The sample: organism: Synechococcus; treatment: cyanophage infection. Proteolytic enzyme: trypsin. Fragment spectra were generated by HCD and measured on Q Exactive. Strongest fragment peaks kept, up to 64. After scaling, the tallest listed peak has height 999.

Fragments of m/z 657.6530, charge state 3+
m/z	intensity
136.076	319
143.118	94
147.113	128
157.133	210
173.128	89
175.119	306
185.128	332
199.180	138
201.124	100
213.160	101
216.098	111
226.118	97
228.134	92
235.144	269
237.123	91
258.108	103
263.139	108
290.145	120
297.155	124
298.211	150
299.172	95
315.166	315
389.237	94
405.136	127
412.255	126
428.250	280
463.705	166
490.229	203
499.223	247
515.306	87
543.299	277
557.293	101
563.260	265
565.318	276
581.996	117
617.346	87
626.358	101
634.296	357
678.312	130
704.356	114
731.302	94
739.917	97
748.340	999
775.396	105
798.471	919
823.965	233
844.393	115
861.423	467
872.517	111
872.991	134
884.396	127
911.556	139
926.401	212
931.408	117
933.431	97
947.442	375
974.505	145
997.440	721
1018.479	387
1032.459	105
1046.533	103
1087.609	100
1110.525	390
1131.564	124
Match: AM(diox)TRYEAAALLNAC(cam)LDR
Confidence in the match: moderate, 80%
Fragment assignments:
136.076	319	immonium Y
143.118	94	none
147.113	128	none
157.133	210	none
173.128	89	none
175.119	306	y1
185.128	332	none
199.180	138	none
201.124	100	none
213.160	101	none
216.098	111	none
226.118	97	none
228.134	92	none
235.144	269	none
237.123	91	none
258.108	103	none
263.139	108	none
290.145	120	y2
297.155	124	none
298.211	150	internal ALL
299.172	95	internal LNA
315.166	315	none
389.237	94	none
405.136	127	none
412.255	126	internal ALLN
428.250	280	none
463.705	166	b8++
490.229	203	none
499.223	247	b9++
515.306	87	none
543.299	277	none
557.293	101	none
563.260	265	y4
565.318	276	none
581.996	117	none
617.346	87	none
626.358	101	none
634.296	357	y5
678.312	130	none
704.356	114	none
731.302	94	none
739.917	97	none
748.340	999	y6
775.396	105	none
798.471	919	none
823.965	233	none
844.393	115	y7-NH3
861.423	467	y7
872.517	111	none
872.991	134	none
884.396	127	none
911.556	139	none
926.401	212	b8
931.408	117	none
933.431	97	none
947.442	375	none
974.505	145	y8
997.440	721	b9
1018.479	387	none
1032.459	105	none
1046.533	103	none
1087.609	100	none
1110.525	390	b10
1131.564	124	none